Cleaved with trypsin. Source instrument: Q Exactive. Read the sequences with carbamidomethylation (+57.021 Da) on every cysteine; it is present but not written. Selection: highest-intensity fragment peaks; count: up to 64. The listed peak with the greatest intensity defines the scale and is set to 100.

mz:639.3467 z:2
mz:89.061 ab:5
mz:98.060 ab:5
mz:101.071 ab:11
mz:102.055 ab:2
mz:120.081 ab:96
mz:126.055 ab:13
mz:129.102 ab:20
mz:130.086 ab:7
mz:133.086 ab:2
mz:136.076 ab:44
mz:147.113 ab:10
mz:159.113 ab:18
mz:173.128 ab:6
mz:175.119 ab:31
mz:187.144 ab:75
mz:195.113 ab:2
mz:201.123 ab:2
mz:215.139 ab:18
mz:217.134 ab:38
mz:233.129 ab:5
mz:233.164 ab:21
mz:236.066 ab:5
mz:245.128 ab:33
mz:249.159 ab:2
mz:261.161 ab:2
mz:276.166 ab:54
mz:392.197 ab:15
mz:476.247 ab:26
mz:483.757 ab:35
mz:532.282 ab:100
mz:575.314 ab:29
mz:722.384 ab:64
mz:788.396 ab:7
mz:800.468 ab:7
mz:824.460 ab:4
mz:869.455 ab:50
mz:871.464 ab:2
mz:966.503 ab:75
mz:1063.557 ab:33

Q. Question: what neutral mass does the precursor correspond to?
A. M = (m/z − 1.00728) × 2 = 1276.679 Da.

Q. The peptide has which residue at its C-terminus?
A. That is arginine (R).

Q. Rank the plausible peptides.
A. TLPPFFVAETR
P(correct): 0.99

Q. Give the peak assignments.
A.
175.119  y1
276.166  y2
476.247  y4
575.314  y5
722.384  y6
869.455  y7
966.503  y8
483.757  y8^2
1063.557  y9
532.282  y9^2
215.139  b2
187.144  a2
195.113  internal PP
217.134  internal PF-CO
245.128  internal PF
392.197  internal PFF
102.055  imm(E)
120.081  imm(F)

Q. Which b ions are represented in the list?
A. b2.